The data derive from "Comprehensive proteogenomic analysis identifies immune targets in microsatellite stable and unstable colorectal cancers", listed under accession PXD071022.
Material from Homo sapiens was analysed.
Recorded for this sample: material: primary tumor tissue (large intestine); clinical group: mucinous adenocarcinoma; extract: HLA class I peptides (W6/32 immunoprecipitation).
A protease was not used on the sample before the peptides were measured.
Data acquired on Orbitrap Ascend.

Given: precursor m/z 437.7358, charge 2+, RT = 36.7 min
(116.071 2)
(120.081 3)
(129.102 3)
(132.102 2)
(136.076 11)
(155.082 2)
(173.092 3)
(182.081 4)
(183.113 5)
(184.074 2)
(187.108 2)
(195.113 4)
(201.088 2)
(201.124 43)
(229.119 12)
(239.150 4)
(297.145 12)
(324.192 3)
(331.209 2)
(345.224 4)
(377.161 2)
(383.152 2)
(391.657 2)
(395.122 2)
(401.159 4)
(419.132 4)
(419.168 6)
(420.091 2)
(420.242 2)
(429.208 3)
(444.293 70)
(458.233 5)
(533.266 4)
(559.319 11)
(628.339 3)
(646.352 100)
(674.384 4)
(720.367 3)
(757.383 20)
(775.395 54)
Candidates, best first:
1. VESDVRGI	0.99
Mods: none; Precursor mass error: +1.7 ppm; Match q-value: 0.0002; Species: Homo sapiens; Neutral mass: 873.457 Da; Stretches of unproven order: R6-G7
Annotation: 646.35 y6; 444.29 y4; 775.40 y7; 201.12 a2; 757.38 y7-H2O; 229.12 b2; 559.32 y5; 458.23 int. SDVR; 345.22 y3; 628.34 y6-H2O; 132.10 y1